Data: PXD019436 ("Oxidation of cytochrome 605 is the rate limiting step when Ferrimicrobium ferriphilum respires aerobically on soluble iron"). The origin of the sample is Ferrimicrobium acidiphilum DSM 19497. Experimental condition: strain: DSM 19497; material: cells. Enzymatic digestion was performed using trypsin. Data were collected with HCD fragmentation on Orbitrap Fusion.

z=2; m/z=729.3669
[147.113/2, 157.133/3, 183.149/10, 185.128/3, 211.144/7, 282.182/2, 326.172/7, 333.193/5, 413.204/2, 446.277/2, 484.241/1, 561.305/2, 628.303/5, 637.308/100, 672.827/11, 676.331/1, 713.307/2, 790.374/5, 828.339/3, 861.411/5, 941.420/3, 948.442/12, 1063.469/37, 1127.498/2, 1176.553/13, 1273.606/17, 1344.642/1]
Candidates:
1) IAPLDSANDDIWK, 99%
Modified residues: none
Molecular formula: C65H100N16O22
Explained intensity: 97%
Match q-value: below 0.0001
Protein match: T4-like virus tail tube protein gp19 (FEAC_09130, A0A0D8FVS7)
Residues: 73-85
Neutral mass: 1456.719 Da
Marked peaks: {"147.11": "y1", "333.19": "y2", "446.28": "y3", "561.31": "y4", "676.33": "y5", "790.37": "y6", "861.41": "y7", "948.44": "y8", "1063.47": "y9", "1176.55": "y10", "1273.61": "y11", "637.31": "y11²⁺", "1344.64": "y12", "672.83": "y12²⁺", "185.13": "b2", "282.18": "b3", "628.30": "y11-H2O²⁺", "157.13": "a2", "183.15": "internal-PL-CO", "211.14": "internal-PL", "326.17": "internal-PLD", "413.20": "internal-PLDS", "484.24": "internal-PLDSA"}